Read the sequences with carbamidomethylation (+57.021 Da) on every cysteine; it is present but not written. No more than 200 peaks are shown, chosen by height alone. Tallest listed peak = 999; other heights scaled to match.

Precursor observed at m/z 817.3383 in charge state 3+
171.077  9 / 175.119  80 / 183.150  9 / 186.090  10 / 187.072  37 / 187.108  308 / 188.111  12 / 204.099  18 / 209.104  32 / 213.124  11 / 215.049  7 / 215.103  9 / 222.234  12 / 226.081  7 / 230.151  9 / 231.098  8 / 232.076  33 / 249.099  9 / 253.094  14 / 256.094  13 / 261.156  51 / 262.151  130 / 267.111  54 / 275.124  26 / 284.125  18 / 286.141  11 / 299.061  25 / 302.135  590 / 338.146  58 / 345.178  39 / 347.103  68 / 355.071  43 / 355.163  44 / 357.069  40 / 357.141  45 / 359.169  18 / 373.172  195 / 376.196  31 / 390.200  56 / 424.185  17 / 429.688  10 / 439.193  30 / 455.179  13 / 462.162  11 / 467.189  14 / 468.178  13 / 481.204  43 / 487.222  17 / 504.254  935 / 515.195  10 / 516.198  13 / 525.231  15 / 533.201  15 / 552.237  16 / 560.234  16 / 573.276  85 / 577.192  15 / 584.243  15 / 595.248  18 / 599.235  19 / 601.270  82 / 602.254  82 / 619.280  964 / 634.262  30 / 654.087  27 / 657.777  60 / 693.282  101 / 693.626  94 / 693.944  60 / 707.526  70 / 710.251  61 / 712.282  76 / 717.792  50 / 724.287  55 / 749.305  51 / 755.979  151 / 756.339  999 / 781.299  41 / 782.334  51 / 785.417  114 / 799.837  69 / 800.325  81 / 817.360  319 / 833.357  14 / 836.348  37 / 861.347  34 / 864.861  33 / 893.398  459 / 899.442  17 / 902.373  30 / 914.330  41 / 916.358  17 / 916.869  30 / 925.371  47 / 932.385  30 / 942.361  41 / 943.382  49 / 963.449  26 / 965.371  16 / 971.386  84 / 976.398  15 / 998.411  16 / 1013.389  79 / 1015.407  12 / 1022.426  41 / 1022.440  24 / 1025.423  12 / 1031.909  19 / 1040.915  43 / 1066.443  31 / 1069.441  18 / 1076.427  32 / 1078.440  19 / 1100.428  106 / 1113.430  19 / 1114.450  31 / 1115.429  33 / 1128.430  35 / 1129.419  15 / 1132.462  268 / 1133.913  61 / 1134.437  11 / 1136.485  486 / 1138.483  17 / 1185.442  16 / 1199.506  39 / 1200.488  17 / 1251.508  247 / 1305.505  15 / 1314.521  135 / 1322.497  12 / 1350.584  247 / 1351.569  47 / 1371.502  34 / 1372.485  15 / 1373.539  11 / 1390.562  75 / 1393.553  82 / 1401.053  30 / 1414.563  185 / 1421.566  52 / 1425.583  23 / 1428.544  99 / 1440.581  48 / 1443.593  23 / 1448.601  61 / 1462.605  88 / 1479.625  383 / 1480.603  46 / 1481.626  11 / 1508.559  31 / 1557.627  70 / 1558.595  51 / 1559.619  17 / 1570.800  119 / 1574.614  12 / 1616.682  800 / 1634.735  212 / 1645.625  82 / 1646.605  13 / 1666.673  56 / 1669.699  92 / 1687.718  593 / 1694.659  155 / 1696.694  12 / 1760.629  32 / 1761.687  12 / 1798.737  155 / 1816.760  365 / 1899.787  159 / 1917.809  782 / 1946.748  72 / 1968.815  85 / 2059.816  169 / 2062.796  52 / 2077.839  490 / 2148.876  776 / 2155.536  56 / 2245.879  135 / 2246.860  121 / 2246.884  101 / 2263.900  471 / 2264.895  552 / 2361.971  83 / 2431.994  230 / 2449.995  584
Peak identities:
ion	m/z
y1	175.12
y2	262.15
y3	376.20
y5	504.25
y6	619.28
y7	756.34
y8	893.40
y9	1022.44
y10	1136.49
y11	1251.51
y12	1350.58
y13	1479.63
y14	1616.68
y15	1687.72
y16	1816.76
y17	1917.81
y18	2077.84
y19	2148.88
y20	2263.90
y20++	1132.46
b2	187.11
b3	302.14
b4	373.17
b5	533.20
b9	971.39
b10	1100.43
b11	1199.51
b12	1314.52
b14	1557.63
b15	1694.66
b17	1946.75
y3-NH3	359.17
y5-NH3	487.22
y6-H2O	601.27
y6-NH3	602.25
y10-NH3++	560.23
y13-NH3	1462.61
y14-H2O++	799.84
y14-NH3++	800.33
y15-H2O	1669.70
y16-H2O	1798.74
y17-H2O	1899.79
y18-H2O	2059.82
y20-H2O	2245.88
b3-H2O	284.13
b4-H2O	355.16
b5-H2O	515.20
b17-NH3++	965.37
a4	345.18
a15	1666.67
precursor	2450.00
int DA	187.07
int AH	209.10
int VD	215.10
int TE	231.10
int AC	232.08
int HE-H2O	249.10
int HN(deam)	253.09
int HE	267.11
int HH	275.12
int VDA	286.14
int EAH	338.15
int DAC	347.10
int TEAH	439.19
int EAHE	467.19
int HEVD	481.20
b2 isotope	188.11
y20-H2O isotope	2246.88
y20 isotope	2264.90
Best match: SVDACTEAHEVDNEHHN(deam)GANSR (0.99)
Modifications: deamidation on N17
Molecular formula: C95H144N34O41S
Error: -0.7 ppm
Share of listed intensity explained: 74%
Bond coverage: 19 of 21
Species: Sordaria macrospora
Observed mass: 2448.993 Da
Residues whose order the peaks leave open: S1-V2, G18-A19

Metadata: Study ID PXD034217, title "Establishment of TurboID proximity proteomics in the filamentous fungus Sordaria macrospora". The sample is from Sordaria macrospora. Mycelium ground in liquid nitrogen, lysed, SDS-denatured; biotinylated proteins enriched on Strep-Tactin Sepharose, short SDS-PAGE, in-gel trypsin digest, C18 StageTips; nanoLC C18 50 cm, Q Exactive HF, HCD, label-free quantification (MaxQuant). Conditions of this sample: material: mycelium; medium: Sordaria Westergaard's medium with 50 nM biotin and 40 mg/L arginine; time: 4 days growth; treatment: biotin boost 10 µM, 30 min; extract: biotin affinity purification (Strep-Tactin). Digestion enzyme: trypsin. Data were collected on Q Exactive HF. Multiply charged fragments may be listed at their singly charged m/z, since the data were charge-deconvoluted.